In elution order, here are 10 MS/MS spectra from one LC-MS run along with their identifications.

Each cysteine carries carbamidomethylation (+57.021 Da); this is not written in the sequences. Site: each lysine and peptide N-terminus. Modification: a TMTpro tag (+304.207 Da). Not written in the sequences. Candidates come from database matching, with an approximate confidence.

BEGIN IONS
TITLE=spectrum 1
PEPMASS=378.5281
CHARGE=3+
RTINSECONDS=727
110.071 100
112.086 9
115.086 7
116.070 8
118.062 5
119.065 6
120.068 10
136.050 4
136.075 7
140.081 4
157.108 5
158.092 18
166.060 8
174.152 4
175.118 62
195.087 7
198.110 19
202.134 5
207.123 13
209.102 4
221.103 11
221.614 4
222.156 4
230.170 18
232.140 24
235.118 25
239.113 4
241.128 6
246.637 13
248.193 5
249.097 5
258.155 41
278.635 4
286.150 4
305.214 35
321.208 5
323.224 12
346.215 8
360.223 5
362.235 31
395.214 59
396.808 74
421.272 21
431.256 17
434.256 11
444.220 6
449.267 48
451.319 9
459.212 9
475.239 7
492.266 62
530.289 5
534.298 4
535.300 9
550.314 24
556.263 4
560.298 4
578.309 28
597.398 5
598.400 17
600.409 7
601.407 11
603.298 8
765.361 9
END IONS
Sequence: GSEPHM[Oxidation]R [very strong]
Chemical formula: C40[13C]7H77N13[15N]2O15S; Intensity explained: 58%; From protein: PH-interacting protein (Phip, Q8VDD9)
Assignments: 110.071 Imm-H, 175.118 y1, 492.266 y4-CH4SO, 395.214 y3-CH4SO, 449.267 b2, 258.155 y2-CH4SO, 305.214 intact tag, 362.235 b1, 578.309 b3, 550.314 a3, 421.272 a2, 158.092 y1-NH3, 431.256 b2-H2O, 246.637 y4-CH4SO²⁺, 459.212 y3, 112.086 Imm-R-NH3, 157.108 y1-H2O, 278.635 y4²⁺, 560.298 b3-H2O, 556.263 y4

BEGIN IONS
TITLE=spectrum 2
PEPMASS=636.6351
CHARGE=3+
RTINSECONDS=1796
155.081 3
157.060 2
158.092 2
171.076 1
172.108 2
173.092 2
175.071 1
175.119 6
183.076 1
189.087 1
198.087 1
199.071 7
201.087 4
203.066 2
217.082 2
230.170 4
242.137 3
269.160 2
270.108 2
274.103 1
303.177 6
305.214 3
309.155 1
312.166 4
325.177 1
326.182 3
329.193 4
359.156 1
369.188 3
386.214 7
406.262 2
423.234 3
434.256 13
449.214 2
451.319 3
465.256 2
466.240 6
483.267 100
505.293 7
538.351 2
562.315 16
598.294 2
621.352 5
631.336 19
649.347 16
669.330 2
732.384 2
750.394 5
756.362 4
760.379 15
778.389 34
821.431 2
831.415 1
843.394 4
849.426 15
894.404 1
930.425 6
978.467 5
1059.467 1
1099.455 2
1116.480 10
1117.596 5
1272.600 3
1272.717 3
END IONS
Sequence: EAGSEAESSSADPGPGR [very strong]
Chemical formula: C70[13C]7H123N21[15N]2O33; Intensity explained: 85%; From protein: Ribosomal RNA processing protein 1 homolog A (Rrp1, P56183)
Assignments: 483.267 y5, 778.389 b5, 631.336 b4-H2O, 649.347 b4, 562.315 b3, 849.426 b6, 760.379 b5-H2O, 434.256 b1, 505.293 b2, 199.071 int. SE-H2O, 386.214 y4, 175.119 y1, 466.240 y5-NH3, 930.425 y10, 750.394 a5, 621.352 a4, 978.467 b7, 756.362 y8, 201.087 int. EA, 312.166 y3-NH3, 329.193 y3, 843.394 y9, 242.137 y5²⁺, 305.214 intact tag, 155.081 int. PG, 369.188 y4-NH3, 598.294 y6, 217.082 int. SE, 157.060 int. SS-H2O, 158.092 y1-NH3, 270.108 int. DPG, 173.092 int. EA-CO, 669.330 y7, 821.431 a6, 406.262 a1, 189.087 int. SE-CO, 274.103 int. GSE, 175.071 int. SS, 309.155 int. PGPG, 183.076 int. EA-H2O, 1059.467 y11, 831.415 b6-H2O

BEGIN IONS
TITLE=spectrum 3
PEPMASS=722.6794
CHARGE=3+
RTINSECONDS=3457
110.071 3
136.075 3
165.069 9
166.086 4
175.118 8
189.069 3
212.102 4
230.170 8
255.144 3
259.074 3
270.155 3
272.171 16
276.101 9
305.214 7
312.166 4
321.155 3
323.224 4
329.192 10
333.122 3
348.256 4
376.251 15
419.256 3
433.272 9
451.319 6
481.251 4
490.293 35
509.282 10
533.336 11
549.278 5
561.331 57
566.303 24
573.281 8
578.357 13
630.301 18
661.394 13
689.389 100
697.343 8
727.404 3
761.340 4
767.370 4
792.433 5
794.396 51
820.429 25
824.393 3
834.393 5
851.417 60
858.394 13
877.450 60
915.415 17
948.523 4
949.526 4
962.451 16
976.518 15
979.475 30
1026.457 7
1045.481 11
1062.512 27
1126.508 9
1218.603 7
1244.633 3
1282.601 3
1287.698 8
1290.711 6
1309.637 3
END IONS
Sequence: AGGAQMGVM[Oxidation]QGPMGPM[Oxidation]GPR [very strong]
Chemical formula: C82[13C]7H149N25[15N]2O27S4; Intensity explained: 80%; From protein: Collagen alpha-1(II) chain (Col2a1, P28481)
Assignments: 689.389 b5, 877.450 b7, 851.417 y9-CH4SO, 561.331 b4, 794.396 y8-CH4SO, 490.293 b3, 979.475 y10-CH4SO, 820.429 b6, 566.303 y6-CH4SO, 630.301 y6, 915.415 y9, 272.171 y2, 976.518 b8, 376.251 b1, 858.394 y8, 661.394 a5, 533.336 a4, 329.192 y3, 509.282 y5-CH4SO, 433.272 b2, 1126.508 y11-CH4SO, 276.101 int. M[Oxidation]Q, 697.343 y7-CH4SO, 573.281 y5, 175.118 y1, 1026.457 y10-NH3, 305.214 intact tag, 792.433 a6, 761.340 y7, 949.526 a8 13C, 312.166 y3-NH3, 948.523 a8, 348.256 a1, 255.144 y2-NH3, 333.122 int. M[Oxidation]QG, 1244.633 b11-CH4SO, 189.069 int. MG, 1282.601 y13-CH4SO

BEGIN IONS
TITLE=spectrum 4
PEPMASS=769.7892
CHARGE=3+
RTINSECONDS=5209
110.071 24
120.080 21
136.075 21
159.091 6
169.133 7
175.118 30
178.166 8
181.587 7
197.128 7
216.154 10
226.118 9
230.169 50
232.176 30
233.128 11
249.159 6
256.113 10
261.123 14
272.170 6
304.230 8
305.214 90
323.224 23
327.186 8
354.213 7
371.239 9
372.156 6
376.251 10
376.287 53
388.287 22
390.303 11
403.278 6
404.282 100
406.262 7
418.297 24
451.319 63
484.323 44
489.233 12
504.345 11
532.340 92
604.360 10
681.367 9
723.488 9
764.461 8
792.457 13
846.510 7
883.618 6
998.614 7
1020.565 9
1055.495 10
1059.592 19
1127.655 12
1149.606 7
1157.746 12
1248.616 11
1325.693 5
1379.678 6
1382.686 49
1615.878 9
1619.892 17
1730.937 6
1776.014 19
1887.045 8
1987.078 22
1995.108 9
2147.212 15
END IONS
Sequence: VQPYLDEFQKK [very strong]
Chemical formula: C89[13C]21H174N18[15N]6O28; Intensity explained: 45%
Assignments: 404.282 b1, 532.340 b2, 305.214 intact tag, 451.319 y1, 376.287 a1, 136.075 Imm-Y, 120.080 Imm-F, 1776.014 y9, 792.457 b4, 489.233 int. PYLD, 504.345 a2, 1020.565 b6, 1887.045 y10-NH3, 764.461 a4, 1149.606 b7, 883.618 y2

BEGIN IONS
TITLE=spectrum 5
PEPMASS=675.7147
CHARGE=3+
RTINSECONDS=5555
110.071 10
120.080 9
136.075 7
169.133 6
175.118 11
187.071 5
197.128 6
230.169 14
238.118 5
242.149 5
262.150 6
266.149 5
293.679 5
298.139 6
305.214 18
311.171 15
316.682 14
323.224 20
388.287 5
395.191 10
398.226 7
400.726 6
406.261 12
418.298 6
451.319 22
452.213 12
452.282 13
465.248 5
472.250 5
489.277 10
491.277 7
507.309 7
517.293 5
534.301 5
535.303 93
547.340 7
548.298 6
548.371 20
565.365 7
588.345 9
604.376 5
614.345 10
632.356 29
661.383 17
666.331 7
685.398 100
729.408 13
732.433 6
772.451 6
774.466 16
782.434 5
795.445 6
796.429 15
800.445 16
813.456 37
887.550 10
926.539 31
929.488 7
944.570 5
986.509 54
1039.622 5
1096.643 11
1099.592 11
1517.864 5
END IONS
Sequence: TEPPAEGLLQPVNLSR [very strong]
Chemical formula: C83[13C]7H150N22[15N]2O28; Intensity explained: 70%; From protein: Nucleolar protein 6 (Nol6, Q8R5K4)
Assignments: 685.398 y6, 535.303 b2, 986.509 b7, 813.456 y7, 926.539 y8, 632.356 b3, 305.214 intact tag, 800.445 b5, 796.429 y7-NH3, 311.171 int. PVN, 729.408 b4, 406.261 b1, 452.213 int. PPAEG, 1099.592 b8, 175.118 y1, 1096.643 y10, 614.345 b3-H2O, 489.277 y4, 395.191 int. EPPA, 588.345 y5, 929.488 b6, 398.226 y7-H2O²⁺, 507.309 a2, 197.128 int. PV, 795.445 y7-H2O, 772.451 a5, 169.133 int. PV-CO, 298.139 int. PAE, 262.150 y2, 782.434 b5-H2O, 242.149 int. LQ, 187.071 int. EG, 517.293 b2-H2O, 1039.622 y9, 472.250 y4-NH3, 266.149 int. PPA
Probable co-eluting peptide: DQLLLGPTYATPK/3 at m/z 675.73, with 451.319 y1, 548.298 b2, 548.371 y2, 661.383 b3, 774.466 b4, 887.550 b5, 944.570 b6

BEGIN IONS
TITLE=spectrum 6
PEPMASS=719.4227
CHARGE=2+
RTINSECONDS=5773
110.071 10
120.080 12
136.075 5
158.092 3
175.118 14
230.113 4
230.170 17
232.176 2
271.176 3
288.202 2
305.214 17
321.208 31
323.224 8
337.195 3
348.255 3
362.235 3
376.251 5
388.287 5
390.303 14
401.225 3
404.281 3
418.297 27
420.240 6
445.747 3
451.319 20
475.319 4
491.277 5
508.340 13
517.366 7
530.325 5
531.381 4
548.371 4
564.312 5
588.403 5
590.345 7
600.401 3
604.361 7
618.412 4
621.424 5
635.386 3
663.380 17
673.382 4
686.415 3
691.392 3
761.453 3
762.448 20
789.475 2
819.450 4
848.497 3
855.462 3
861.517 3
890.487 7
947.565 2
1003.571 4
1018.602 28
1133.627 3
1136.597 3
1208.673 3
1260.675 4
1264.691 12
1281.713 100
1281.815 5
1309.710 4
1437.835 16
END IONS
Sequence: DAVTQALFLR [very strong]
Chemical formula: C59[13C]7H109N15[15N]2O18; Intensity explained: 25%; From protein: WD repeat-containing protein 3 (Wdr3, Q8BHB4)
Assignments: 1018.602 y9, 305.214 intact tag, 1437.835 prec, 175.118 y1, 120.080 Imm-F, 890.487 b6, 590.345 b3, 420.240 b1, 491.277 b2, 673.382 b4-H2O, 819.450 b5, 1003.571 b7, 691.392 b4, 848.497 y7, 158.092 y1-NH3, 271.176 y2-NH3, 947.565 y8, 288.202 y2

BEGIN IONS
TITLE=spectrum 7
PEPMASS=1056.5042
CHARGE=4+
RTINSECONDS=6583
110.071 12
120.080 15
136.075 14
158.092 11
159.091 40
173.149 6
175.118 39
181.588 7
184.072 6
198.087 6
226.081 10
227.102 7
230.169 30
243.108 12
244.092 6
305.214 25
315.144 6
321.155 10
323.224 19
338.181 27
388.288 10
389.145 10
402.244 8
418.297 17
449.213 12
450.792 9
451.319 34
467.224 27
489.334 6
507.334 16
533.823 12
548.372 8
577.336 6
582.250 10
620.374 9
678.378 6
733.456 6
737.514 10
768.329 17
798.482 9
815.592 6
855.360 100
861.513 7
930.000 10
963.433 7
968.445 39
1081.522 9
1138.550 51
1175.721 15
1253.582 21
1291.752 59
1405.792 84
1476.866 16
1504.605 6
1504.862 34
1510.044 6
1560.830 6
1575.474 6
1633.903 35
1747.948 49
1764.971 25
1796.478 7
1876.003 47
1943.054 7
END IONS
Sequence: KYIYDNVENQWQEFDM[Oxidation]NQDGLISWDEYR [very strong]
Chemical formula: C177[13C]14H274N42[15N]4O60S; Intensity explained: 73%; From protein: Calumenin (Calu, Q6XLQ8)
Assignments: 855.360 y6, 1405.792 b6, 1291.752 b5, 1138.550 y9, 1747.948 b9, 1876.003 b10, 159.091 Imm-W, 968.445 y7, 175.118 y1, 1633.903 b8, 1504.862 b7, 467.224 y3, 338.181 y2, 305.214 intact tag, 1253.582 y10, 768.329 y5, 1476.866 a7, 507.334 b3²⁺, 120.080 Imm-F, 136.075 Imm-Y, 243.108 int. NQ, 449.213 y3-H2O, 158.092 y1-NH3, 582.250 y4, 321.155 y2-NH3, 930.000 b10-NH3²⁺, 389.145 int. SWD, 737.514 b1, 226.081 int. EN-H2O, 1081.522 y8, 450.792 b2²⁺, 315.144 int. QW, 244.092 int. EN

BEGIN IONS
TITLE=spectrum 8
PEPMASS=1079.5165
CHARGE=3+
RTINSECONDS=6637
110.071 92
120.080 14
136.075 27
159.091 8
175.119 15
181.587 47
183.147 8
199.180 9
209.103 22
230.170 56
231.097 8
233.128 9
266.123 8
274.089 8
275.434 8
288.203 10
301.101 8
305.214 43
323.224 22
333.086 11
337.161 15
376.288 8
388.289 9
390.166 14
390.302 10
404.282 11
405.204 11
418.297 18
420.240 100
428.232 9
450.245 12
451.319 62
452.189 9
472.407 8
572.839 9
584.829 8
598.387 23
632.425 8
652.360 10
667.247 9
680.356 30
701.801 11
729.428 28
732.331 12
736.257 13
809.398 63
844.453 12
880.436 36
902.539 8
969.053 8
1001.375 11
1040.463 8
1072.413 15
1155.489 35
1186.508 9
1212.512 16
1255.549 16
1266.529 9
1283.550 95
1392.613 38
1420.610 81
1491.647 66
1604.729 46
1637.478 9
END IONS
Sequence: DPYEACDGAHALVICTEWDMFK [very strong]
Chemical formula: C131[13C]14H216N30[15N]4O43S3; Intensity explained: 72%; From protein: UDP-glucose 6-dehydrogenase (Ugdh, O70475)
Assignments: 420.240 b1, 1283.550 b9, 110.071 Imm-H, 1420.610 b10, 1491.647 b11, 809.398 b4, 451.319 y1, 1604.729 b12, 305.214 intact tag, 1392.613 a10, 880.436 b5, 1155.489 b7, 680.356 b3, 729.428 y3, 136.075 Imm-Y, 598.387 y2, 209.103 int. AH, 1212.512 b8, 1255.549 a9, 337.161 int. GAHA, 120.080 Imm-F, 390.166 int. PYE, 736.257 int. PYEACD, 844.453 y4, 333.086 int. CDG, 701.801 b10-H2O²⁺, 652.360 a3, 266.123 int. GAH, 1040.463 b6, 159.091 Imm-W, 231.097 int. TE

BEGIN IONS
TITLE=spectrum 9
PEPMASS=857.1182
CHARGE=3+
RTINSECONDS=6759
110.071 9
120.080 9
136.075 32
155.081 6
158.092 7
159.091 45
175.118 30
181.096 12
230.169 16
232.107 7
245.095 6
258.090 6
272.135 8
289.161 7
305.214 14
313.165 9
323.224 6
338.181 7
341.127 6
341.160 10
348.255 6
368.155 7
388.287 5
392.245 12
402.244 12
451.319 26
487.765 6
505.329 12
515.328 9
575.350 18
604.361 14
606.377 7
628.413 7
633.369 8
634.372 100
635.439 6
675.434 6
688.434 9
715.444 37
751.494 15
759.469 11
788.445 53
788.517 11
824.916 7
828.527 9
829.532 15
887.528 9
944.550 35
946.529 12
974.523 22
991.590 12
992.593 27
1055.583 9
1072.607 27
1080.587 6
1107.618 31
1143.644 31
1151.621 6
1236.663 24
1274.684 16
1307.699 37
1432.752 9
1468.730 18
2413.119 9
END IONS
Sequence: SLEPGWYSAMAQGQAISTLVR [very strong]
Chemical formula: C108[13C]7H182N28[15N]2O34S; Intensity explained: 53%; From protein: D-glucuronyl C5-epimerase (Glce, Q9EPS3)
Assignments: 634.372 b3, 788.445 b5, 159.091 Imm-W, 944.550 y9, 136.075 Imm-Y, 1143.644 y11, 175.118 y1, 1072.607 y10, 974.523 b6, 575.350 y5, 1274.684 y12, 305.214 intact tag, 505.329 b2, 946.529 a6, 392.245 b1, 759.469 y7, 341.160 int. PGW, 1432.752 y14, 1055.583 y10-NH3, 887.528 y8, 688.434 y6, 606.377 a3, 158.092 y1-NH3, 155.081 int. PG

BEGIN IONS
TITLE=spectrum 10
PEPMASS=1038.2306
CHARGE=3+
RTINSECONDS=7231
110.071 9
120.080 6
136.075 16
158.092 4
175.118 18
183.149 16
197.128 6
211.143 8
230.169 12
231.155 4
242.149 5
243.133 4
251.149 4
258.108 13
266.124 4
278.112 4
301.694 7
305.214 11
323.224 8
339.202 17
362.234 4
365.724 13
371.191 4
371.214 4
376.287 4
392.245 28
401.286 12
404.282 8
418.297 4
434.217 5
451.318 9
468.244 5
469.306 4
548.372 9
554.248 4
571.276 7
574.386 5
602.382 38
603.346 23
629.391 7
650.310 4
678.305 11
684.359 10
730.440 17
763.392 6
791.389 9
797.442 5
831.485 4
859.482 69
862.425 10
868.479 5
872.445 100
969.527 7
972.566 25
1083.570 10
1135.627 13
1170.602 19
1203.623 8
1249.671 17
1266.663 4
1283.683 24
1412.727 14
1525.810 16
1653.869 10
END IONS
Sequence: SPLQELYNPIQLELSNTAILHQMR [very strong]
Chemical formula: C132[13C]7H227N35[15N]2O41S; Intensity explained: 63%; From protein: Carbohydrate sulfotransferase 11 (Chst11, Q9JME2)
Assignments: 859.482 b5, 602.382 b3, 392.245 b1, 972.566 b6, 1283.683 y11, 1170.602 y10, 175.118 y1, 339.202 int. PLQ, 730.440 b4, 1249.671 b8, 183.149 int. PL-CO, 1525.810 y13, 136.075 Imm-Y, 1412.727 y12, 258.108 int. QE, 1135.627 b7, 305.214 intact tag, 1653.869 y14, 1083.570 y9, 684.359 y5, 110.071 Imm-H, 211.143 int. PL, 571.276 y4, 969.527 y8, 434.217 y3, 868.479 y7, 797.442 y6, 468.244 int. PLQE, 242.149 int. LQ, 574.386 a3, 243.133 int. EL, 831.485 a5, 554.248 y4-NH3, 278.112 int. YN, 371.191 int. LQE, 158.092 y1-NH3, 251.149 int. LH, 1266.663 y11-NH3, 266.124 int. HQ

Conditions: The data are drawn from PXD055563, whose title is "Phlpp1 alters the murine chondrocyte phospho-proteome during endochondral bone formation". Taxon: Mus musculus. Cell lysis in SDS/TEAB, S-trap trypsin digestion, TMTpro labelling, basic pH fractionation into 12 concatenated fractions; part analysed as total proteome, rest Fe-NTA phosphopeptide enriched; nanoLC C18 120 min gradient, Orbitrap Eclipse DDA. The sample: material: chondrocytes; extract: total protein (unenriched); fraction: 12. Peptides were generated by digestion with trypsin.